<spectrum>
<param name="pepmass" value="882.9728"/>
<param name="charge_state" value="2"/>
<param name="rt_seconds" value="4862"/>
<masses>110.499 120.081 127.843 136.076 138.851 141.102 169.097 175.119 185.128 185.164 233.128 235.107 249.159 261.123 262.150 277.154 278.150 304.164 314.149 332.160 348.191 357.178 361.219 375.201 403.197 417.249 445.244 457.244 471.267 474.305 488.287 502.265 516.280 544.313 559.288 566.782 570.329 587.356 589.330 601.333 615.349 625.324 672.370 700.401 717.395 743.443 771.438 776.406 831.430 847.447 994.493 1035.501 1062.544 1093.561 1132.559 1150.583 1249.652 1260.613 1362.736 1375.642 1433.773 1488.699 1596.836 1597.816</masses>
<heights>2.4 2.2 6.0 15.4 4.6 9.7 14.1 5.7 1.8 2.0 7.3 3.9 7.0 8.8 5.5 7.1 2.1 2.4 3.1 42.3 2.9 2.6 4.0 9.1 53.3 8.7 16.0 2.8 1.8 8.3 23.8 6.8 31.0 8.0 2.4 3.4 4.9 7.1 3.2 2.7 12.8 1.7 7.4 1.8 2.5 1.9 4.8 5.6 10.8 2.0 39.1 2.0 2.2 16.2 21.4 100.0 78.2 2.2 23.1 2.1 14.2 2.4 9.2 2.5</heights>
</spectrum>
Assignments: y1 +R at 175.12; y2 +S at 262.15; y3 +V at 361.22; y4 +L at 474.31; y5 +D at 589.33; y7 +NQ at 831.43; y8 +Y at 994.49; y9 +V at 1093.56; y10 +G at 1150.58; y11 +V at 1249.65; y11^2 at 625.32; y12 +I at 1362.74; y13 +A at 1433.77; y14 +Y at 1596.84; y15^2 +P at 847.45; b2 +AP at 169.10; b3 +Y at 332.16; b4 +A at 403.20; b5 +I at 516.28; b6 +V at 615.35; b7 +G at 672.37; b8 +V at 771.44; b3-H2O at 314.15; a2 at 141.10; a3 at 304.16; a4 at 375.20; a5 at 488.29; a6 at 587.36; a8 at 743.44; int. AI at 185.13; int. PY-CO at 233.13; int. YA at 235.11; int. PY at 261.12; int. YAI at 348.19; int. QDL at 357.18; int. PYAI at 445.24; int. PYAIV at 544.31; int. PYAIVG at 601.33; immonium Y at 136.08
Call: APYAIVGVYNQDLVSR
Certainty: probable, 90%
Also possible: nothing close
Mods: none
Molecular formula: C80H125N21O24
Precursor error: +5.9 ppm
Backbone bonds with an ion: 14 of 15
Neutral mass: 1763.931 Da

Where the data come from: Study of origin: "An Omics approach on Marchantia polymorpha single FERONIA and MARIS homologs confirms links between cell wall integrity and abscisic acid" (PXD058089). Species of origin: Marchantia polymorpha. Experimental condition: run type: fraction series; material: thallus with rhizoids; pooled conditions: Tak-1, Tak-2, Mpfer-1, Mpmri-1; extract: strong cation exchange fractionation; fraction: SCX fraction 7. The peptides come from proteins digested with trypsin. Acquisition: HCD on Q Exactive Plus.